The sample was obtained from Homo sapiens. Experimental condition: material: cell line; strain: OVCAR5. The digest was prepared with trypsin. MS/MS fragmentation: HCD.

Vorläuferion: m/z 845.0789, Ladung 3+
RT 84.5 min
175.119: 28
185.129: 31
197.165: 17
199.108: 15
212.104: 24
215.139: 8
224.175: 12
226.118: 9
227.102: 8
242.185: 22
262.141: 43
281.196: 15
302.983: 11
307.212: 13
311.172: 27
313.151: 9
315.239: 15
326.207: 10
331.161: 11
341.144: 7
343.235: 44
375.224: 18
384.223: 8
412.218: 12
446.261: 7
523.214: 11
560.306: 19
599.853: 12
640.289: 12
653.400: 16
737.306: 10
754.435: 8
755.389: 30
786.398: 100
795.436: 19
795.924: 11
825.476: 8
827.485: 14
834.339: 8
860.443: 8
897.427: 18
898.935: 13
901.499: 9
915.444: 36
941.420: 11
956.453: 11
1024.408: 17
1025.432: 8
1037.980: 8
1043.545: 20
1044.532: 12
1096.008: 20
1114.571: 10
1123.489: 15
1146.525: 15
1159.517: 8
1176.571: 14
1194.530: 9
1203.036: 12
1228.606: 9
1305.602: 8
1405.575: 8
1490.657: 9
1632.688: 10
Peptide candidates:
* KITPNVTFC[Carbamidomethyl]DENAKEPENALDK: 99%
PTMs: carbamidomethylation on C9
Elemental formula: C108H173N29O39S
Calculated mass: 2532.2166 Da
Measured neutral mass: 2532.215 Da
Residues whose order the peaks leave open: K1-I2, P4-V6, C9-D10, P16-E17, D21-K22
Identified fragments: 262.141 y2+; 375.224 y3+; 446.261 y4+; 560.306 y5+; 786.398 y7+; 915.444 y8+; 1043.545 y9+; 1114.571 y10+; 1228.606 y11+; 1632.688 y14+; 1096.008 y19++; 1146.525 y20++; 242.185 b2+; 343.235 b3+; 653.400 b6+; 754.435 b7+; 901.499 b8+; 1176.571 b10+; 1305.602 b11+; 897.427 y8-H2O+; 224.175 b2-H2O+; 326.207 b3-NH3+; 1044.532 b9-NH3+; 315.239 a3+; 185.129 AL internal; 199.108 TP internal; 212.104 PN internal; 215.139 IT internal; 227.102 EP internal; 311.172 PNV internal; 313.151 TPN internal; 341.144 PEN internal; 412.218 TPNV internal; 640.289 PENALD internal